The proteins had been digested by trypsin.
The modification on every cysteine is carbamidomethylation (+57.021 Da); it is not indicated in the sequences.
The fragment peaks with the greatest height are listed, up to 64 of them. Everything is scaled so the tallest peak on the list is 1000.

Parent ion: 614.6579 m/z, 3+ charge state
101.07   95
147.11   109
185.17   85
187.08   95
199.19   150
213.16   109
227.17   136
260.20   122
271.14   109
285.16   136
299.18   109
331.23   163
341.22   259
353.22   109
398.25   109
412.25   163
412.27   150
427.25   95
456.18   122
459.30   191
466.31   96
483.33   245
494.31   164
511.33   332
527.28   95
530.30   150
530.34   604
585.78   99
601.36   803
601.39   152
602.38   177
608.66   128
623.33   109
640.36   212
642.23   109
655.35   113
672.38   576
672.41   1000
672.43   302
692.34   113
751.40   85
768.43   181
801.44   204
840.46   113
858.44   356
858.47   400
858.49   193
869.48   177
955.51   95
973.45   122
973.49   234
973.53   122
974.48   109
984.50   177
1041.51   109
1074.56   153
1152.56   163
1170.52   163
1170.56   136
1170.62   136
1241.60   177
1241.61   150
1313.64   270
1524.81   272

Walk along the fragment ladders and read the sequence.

Precursor: m/z 614.6579; charge: 3+; neutral mass: 1840.952 Da.

y ladder, starting at 19.018 for water plus a proton, read from the C-terminus:
y1 147.11: +128.09 = K
y2 260.20: +113.09 = L/I
y3 331.23: +71.03 = A
y4 459.30: +128.07 = Q
y5 530.34: +71.04 = A
y6 601.36: +71.02 = A
y7 672.41: +71.05 = A
y8 801.44: +129.03 = E
y9 858.47: +57.03 = G
y10 973.49: +115.02 = D
MH+ exceeds the last y ion by 868.47, corresponding to a gap (residues unknown)

Starting from a proton (1.007), the b series reads from the N-terminus:
b2 227.17: +226.16 = possibly L/I + L/I
b3 341.22: +114.05 = N
b4 412.25: +71.03 = A
b5 511.33: +99.08 = V
b6 640.36: +129.03 = E
b7 768.43: +128.07 = Q
b8 869.48: +101.05 = T
b9 984.50: +115.02 = D
b10 1041.51: +57.01 = G
b11 1170.56: +129.05 = E
b12 1241.60: +71.04 = A

That gives <gap 226.16>NAVEQTDGEAAAQALK; these steps do not settle the rest. L stands for leucine or isoleucine, which have the same mass.

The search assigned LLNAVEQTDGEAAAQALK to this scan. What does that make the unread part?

226.16: LL, 226.168 by calculation
Whole peptide: calculated 1840.953 Da, measured 1840.952.

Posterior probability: 99%
Fragment ions:
147.11 y1
227.17 b2
260.20 y2
271.14 internal-AAQ
331.23 y3
341.22 b3
412.25 b4
459.30 y4
483.33 a5
511.33 b5
530.34 y5
601.36 y6
608.66 parent-18(3+)
623.33 b6-17
640.36 b6
672.41 y7
751.40 b7-17
768.43 b7
801.44 y8
840.46 y9-18
858.47 y9
869.48 b8
973.49 y10
984.50 b9
1041.51 b10
1074.56 y11
1152.56 b11-18
1170.56 b11
1241.60 b12
1313.64 y13-18